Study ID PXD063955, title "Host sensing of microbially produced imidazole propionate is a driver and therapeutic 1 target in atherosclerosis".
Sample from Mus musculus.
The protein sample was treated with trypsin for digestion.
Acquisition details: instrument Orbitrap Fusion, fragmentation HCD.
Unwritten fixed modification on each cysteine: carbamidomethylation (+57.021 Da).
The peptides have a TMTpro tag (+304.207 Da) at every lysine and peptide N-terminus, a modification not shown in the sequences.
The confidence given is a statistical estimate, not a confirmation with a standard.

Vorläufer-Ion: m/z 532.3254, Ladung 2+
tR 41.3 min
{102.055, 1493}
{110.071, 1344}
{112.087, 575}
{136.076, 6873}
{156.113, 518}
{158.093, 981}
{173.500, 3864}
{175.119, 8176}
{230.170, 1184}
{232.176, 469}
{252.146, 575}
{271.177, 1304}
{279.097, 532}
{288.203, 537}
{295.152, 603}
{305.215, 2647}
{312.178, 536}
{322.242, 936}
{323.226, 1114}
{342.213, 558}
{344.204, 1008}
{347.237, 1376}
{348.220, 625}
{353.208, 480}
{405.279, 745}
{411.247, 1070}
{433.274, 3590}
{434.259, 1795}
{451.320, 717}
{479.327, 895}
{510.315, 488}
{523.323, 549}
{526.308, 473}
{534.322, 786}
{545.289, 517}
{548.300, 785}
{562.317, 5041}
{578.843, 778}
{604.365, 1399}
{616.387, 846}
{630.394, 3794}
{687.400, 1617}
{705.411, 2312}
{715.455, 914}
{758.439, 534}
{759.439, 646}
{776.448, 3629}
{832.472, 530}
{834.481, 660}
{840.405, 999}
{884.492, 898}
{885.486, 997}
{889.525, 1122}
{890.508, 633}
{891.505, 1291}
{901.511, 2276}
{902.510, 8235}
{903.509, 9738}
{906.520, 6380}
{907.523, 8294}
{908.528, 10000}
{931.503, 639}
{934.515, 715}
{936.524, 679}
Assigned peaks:
m/z 175.12: y1
m/z 630.39: y6
m/z 776.45: b5
m/z 305.22: intact tag
m/z 705.41: b4
m/z 434.26: b1
m/z 687.40: b4-H2O
m/z 102.06: imm E
m/z 604.37: b3
m/z 271.18: y2-NH3
m/z 889.53: b6
m/z 158.09: y1-NH3
m/z 112.09: imm R-NH3
m/z 342.21: y3-NH3
m/z 523.32: precursor-H2O 2+
m/z 288.20: y2
m/z 758.44: b5-H2O
Putative IDs:
1. EVATAIR	strong, 95%
Mods: only the fixed ones | Calculated monoisotopic mass: 1062.6358 Da | Mass error: +0.4 ppm | Backbone bonds with an ion: 5 of 6 | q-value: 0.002 | Measured neutral mass: 1062.636 Da | Stretches of unproven order: V2-A3